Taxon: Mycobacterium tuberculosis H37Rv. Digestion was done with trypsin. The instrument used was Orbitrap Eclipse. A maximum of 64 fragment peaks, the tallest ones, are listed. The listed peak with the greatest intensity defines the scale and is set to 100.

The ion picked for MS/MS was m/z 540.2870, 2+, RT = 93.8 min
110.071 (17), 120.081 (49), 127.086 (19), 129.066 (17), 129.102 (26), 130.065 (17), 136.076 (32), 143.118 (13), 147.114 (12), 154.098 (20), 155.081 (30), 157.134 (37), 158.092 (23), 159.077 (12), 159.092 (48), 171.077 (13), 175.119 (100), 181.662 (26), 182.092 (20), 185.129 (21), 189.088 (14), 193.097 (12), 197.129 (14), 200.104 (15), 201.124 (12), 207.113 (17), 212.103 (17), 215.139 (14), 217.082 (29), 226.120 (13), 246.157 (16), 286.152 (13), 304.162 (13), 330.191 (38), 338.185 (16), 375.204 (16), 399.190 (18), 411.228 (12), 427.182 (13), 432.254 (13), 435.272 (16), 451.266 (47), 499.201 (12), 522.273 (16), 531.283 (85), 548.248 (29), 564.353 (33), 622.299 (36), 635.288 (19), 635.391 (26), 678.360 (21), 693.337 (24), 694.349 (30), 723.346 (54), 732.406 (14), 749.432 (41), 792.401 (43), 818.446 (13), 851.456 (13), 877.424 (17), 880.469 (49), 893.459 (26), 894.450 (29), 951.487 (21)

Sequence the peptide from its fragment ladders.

In neutral form, the 2+ precursor at m/z 540.2870 has a mass of 1078.559 Da.

y ladder, starting at 19.018 for water plus a proton, read from the C-terminus:
y1 175.119: +156.101 = R
y2 338.185: +163.066 = Y
y3 451.266: +113.081 = L/I
y4 564.353: +113.087 = L/I
y5 635.391: +71.038 = A
y6 749.432: +114.041 = N
y7 880.469: +131.037 = M
Remaining mass between the last y ion and MH+: 199.10 = tentatively A + Q, order unknown

These singly charged ions give only part of the sequence: <gap 199.10>MNALLYR. Leu and Ile weigh the same, so both are written L.

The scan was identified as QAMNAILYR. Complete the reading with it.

199.10 = QA (calculated 199.096)
The whole peptide comes to 1078.559 Da, against 1078.559 measured.

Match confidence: 0.99
Marked peaks: 136.076 = Imm-Y, 158.092 = y1-NH3, 175.119 = y1, 182.092 = b2-H2O, 200.104 = b2, 338.185 = y2, 427.182 = b4-H2O, 451.266 = y3, 499.201 = b5-NH3, 531.283 = precursor-H2O²⁺, 564.353 = y4, 635.391 = y5, 732.406 = y6-NH3, 749.432 = y6, 880.469 = y7